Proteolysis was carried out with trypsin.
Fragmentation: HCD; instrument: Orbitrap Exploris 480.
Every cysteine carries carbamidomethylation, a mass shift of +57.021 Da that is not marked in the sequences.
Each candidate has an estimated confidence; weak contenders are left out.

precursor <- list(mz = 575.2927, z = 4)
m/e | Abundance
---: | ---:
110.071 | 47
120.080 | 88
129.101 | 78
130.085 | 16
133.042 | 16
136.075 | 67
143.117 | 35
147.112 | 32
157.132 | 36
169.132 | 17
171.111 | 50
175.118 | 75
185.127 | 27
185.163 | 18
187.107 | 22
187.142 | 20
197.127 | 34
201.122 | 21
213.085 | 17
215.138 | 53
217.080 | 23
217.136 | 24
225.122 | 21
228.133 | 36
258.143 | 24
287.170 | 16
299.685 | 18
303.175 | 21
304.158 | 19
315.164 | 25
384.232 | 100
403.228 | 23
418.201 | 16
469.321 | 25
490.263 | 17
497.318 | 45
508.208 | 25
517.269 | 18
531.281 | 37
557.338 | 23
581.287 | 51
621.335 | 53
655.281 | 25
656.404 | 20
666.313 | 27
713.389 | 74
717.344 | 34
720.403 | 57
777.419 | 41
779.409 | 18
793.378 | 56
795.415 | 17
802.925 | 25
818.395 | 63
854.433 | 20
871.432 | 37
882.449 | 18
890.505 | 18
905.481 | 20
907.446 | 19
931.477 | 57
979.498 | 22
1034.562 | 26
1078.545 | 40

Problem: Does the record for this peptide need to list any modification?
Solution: The answer is no.

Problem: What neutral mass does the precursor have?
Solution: The neutral mass is 2297.142 Da, from (m/z − 1.00728) × 4.

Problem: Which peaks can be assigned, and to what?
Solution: {"110.07": "imm H", "120.08": "b2-NH3++", "175.12": "y1", "299.69": "b5++", "304.16": "y2", "384.23": "b3", "403.23": "y3", "469.32": "a4", "497.32": "b4", "508.21": "int(PGDTH)", "531.28": "y4", "655.28": "int(PGDTHF)", "713.39": "b6", "717.34": "y6", "793.38": "y14++", "818.40": "y7", "931.48": "y8", "1078.55": "y9"}

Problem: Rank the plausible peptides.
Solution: RVQITDPGDTHFITGEQVER, probability 99%
Another precursor seems to contribute: IGSGLVTVM[+15.9949]VR (2+, m/z 574.33): b2 171.11, b3 258.14, b4 315.16, y5 621.34, y6 720.40, y8 890.51, y10 1034.56